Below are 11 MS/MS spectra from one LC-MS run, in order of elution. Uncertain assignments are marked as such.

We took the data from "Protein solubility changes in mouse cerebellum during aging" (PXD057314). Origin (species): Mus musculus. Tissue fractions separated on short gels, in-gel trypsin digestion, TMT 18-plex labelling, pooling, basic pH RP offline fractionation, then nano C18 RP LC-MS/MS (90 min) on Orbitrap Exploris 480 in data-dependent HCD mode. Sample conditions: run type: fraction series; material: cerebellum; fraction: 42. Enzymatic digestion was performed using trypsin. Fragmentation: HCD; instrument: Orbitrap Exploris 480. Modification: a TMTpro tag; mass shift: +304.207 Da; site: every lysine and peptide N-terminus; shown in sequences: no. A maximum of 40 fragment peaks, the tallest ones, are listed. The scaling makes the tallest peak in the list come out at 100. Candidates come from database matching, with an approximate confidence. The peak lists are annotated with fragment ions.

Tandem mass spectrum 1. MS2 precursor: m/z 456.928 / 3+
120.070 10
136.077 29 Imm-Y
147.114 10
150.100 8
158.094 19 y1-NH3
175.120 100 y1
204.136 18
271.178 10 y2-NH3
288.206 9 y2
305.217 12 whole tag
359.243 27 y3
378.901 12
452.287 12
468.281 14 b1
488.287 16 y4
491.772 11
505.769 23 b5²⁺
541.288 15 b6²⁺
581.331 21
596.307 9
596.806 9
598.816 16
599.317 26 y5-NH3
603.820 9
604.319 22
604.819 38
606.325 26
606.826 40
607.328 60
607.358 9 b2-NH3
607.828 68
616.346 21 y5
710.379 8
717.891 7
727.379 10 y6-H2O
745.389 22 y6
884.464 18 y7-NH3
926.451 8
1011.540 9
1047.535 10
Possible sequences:
* YREQEAIR - 0.99
Cleavages seen: 7 of 7
Source protein: Muskelin (Mkln1, O89050)

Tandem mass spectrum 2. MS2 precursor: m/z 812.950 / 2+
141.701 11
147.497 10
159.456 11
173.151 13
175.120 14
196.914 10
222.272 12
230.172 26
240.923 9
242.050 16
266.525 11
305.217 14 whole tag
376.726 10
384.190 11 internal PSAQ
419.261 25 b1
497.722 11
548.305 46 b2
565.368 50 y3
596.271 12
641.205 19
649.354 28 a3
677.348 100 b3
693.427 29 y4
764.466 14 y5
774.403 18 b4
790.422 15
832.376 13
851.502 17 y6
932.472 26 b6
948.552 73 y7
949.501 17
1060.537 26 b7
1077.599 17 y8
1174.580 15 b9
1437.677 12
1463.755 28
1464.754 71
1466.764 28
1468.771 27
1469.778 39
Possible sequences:
* NEEPSAQGGK - 0.99
Cleavages seen: 8 of 9
Source protein: Cytospin-B (Specc1, Q5SXY1)

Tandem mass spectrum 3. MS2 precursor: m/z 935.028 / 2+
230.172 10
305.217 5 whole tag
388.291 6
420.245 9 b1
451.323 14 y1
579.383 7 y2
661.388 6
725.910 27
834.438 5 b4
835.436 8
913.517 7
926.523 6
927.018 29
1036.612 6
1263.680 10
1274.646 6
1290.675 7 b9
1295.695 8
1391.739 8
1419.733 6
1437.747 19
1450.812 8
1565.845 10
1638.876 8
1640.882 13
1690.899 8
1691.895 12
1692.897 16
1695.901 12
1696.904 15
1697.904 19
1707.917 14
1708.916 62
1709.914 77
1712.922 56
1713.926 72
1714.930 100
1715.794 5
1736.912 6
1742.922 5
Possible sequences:
* DEERGQTAVQK - 0.90
Cleavages seen: 4 of 10
Source protein: Carbonyl reductase [NADPH] 1 (Cbr1, P48758)

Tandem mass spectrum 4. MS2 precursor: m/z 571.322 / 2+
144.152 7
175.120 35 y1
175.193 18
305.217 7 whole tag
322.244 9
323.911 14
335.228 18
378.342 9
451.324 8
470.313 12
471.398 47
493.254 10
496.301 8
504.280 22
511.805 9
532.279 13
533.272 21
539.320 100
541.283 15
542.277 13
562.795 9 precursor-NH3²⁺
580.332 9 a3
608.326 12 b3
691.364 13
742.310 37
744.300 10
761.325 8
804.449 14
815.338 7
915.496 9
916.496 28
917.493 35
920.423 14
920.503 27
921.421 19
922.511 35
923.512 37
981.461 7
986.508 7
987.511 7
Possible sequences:
* SSEM[+15.9949]LVR - 0.50
* none of these - 0.50

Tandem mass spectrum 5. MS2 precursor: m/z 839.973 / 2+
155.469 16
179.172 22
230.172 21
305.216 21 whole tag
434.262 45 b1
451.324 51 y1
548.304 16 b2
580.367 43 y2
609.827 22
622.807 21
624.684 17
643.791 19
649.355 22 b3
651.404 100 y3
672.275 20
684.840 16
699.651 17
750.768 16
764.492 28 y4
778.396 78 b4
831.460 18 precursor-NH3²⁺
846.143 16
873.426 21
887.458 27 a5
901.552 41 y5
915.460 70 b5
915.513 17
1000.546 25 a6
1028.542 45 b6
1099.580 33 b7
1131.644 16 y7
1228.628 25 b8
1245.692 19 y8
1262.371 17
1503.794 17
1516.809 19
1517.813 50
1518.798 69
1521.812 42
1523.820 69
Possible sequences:
* ENTEHLAEK - 0.99
Cleavages seen: 8 of 8
Source protein: Centrosomal protein of 170 kDa protein B (Cep170b, Q80U49)

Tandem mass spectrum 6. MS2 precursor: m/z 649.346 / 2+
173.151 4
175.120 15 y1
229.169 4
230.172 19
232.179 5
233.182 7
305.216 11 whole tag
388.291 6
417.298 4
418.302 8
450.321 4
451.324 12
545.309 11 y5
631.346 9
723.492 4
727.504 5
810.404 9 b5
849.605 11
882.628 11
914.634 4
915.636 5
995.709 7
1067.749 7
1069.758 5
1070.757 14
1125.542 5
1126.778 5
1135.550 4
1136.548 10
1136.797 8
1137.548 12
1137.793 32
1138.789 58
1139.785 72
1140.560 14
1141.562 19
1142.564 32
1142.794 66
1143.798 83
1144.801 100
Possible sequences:
* TMSEGLAER - 0.90
Cleavages seen: 3 of 8
Source protein: Valine--tRNA ligase, mitochondrial (Vars2, Q3U2A8)

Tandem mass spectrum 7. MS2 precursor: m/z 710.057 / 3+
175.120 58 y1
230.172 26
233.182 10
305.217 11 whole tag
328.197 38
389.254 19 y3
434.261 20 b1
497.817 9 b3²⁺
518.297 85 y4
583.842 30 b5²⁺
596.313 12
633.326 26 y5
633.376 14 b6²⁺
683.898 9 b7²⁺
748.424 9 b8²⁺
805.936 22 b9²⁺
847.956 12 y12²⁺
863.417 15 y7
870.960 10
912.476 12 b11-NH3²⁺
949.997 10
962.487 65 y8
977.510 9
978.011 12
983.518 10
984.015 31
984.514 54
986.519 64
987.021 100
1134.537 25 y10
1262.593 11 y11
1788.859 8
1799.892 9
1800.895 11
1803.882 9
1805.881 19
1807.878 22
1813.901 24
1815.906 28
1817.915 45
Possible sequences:
* EKQGDVTEDETIR - 0.99
Cleavages seen: 10 of 12
Source protein: Vacuolar protein-sorting-associated protein 36 (Vps36, Q91XD6)

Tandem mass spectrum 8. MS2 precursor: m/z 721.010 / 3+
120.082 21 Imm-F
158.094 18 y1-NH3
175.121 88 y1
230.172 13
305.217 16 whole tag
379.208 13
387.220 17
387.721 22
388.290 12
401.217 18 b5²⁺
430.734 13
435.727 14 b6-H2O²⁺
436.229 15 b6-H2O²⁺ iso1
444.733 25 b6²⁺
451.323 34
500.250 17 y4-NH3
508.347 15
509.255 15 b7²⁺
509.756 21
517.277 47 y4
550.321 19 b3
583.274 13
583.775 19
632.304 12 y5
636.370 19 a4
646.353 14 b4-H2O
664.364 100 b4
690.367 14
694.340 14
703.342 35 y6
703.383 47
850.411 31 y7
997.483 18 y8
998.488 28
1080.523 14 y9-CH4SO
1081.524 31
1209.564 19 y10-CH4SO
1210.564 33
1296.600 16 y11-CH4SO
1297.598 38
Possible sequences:
* SASNHSEM[+15.9949]FFADQVDR - 0.99
Cleavages seen: 11 of 15
Source protein: Lysine-specific demethylase PHF2 (Phf2, Q9WTU0)

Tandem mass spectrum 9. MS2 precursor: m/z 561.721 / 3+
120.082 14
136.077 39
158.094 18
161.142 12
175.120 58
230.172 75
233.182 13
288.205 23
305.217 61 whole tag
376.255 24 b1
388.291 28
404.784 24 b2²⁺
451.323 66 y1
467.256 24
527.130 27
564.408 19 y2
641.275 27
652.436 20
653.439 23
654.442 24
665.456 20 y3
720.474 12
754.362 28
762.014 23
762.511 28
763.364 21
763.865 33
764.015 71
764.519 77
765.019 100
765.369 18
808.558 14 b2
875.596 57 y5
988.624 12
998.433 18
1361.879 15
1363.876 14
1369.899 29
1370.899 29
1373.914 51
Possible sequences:
* AKPLTLK - 0.98
Cleavages seen: 5 of 6

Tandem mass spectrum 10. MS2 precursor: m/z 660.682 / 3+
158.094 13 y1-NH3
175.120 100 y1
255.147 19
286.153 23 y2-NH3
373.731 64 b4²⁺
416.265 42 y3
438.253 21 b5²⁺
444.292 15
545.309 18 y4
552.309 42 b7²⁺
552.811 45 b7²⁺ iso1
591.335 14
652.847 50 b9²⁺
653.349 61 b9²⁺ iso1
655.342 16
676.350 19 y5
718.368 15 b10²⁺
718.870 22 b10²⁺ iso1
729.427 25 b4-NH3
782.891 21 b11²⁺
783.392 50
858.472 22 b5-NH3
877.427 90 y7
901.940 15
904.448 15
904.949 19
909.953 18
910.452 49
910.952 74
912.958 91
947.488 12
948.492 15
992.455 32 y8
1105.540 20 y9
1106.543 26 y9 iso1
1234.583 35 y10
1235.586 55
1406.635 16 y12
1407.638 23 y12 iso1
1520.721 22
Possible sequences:
* RIGDELDSNMELQR - 0.99
Cleavages seen: 9 of 13
Source protein: Apoptosis regulator BAX (Bax, Q07813)

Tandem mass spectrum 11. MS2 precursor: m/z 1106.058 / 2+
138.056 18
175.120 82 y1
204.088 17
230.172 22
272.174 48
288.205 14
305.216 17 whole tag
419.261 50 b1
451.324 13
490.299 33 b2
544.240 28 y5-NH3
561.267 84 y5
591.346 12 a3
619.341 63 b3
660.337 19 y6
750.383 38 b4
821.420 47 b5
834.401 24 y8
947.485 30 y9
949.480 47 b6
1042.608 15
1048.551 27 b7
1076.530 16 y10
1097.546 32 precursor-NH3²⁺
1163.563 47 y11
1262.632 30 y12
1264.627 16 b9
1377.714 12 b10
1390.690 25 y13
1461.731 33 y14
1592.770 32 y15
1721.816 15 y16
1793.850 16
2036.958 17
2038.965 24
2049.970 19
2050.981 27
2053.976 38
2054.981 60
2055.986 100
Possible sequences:
* NAEMAQVSEISSVPSSDR - 0.99
Cleavages seen: 13 of 17
Source protein: Sacsin (Sacs, Q9JLC8)